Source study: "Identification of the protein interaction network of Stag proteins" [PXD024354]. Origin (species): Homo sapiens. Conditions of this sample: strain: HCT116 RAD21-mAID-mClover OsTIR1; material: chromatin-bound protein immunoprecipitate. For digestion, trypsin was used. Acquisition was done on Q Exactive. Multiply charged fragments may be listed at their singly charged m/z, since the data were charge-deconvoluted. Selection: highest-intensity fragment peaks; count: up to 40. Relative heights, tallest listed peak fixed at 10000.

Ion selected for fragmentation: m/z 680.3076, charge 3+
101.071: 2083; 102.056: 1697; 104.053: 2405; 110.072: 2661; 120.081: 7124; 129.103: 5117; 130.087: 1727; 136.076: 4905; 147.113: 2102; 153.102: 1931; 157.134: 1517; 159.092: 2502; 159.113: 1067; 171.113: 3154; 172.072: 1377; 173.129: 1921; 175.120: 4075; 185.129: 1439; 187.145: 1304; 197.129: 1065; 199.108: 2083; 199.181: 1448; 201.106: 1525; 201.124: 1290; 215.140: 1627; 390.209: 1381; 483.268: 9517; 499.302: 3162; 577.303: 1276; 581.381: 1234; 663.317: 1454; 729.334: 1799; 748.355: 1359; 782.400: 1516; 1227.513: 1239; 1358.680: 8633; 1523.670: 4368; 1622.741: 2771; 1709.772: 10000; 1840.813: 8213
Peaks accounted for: none made
Assignment: no peptide assigned
Measured neutral mass: 2037.901 Da